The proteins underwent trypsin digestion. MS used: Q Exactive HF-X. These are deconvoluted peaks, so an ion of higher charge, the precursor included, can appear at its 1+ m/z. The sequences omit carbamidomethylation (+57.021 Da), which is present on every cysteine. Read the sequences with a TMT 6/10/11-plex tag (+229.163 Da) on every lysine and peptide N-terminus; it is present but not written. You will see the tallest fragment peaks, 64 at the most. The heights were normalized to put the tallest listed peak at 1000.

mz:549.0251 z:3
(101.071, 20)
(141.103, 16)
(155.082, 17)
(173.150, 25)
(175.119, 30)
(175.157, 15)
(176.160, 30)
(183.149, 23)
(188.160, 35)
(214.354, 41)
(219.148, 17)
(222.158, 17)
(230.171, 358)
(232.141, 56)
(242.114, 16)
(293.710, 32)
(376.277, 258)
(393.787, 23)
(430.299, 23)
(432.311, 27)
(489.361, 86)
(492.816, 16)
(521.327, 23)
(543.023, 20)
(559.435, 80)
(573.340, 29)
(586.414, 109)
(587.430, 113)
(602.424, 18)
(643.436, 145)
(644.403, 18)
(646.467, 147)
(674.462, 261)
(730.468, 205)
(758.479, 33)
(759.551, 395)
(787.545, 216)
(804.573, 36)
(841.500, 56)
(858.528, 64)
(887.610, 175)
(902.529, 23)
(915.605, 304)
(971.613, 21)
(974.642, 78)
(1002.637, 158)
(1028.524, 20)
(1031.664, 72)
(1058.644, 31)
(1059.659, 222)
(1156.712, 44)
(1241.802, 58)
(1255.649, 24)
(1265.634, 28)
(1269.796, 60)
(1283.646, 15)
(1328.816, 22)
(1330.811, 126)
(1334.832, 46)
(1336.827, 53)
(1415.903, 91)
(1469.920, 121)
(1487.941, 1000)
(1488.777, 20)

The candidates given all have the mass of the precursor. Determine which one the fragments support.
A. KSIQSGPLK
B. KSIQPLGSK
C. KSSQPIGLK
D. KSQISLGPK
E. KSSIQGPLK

A

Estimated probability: 99%
Marked peaks:
  101.071 immonium Q
  155.082 internal GP
  230.171 whole tag
  242.114 internal SGP
  293.710 y3^2+
  376.277 y1
  489.361 y2
  492.816 b5-H2O^2+
  521.327 b6-H2O^2+
  543.023 parent-H2O^3+
  559.435 a1
  586.414 y3
  587.430 b1
  643.436 y4
  646.467 a2
  674.462 b2
  730.468 y5
  759.551 a3
  787.545 b3
  841.500 y6-NH3
  858.528 y6
  887.610 a4
  915.605 b4
  971.613 y7
  974.642 a5
  1002.637 b5
  1031.664 a6
  1058.644 y8
  1059.659 b6
  1156.712 b7
  1241.802 a8
  1269.796 b8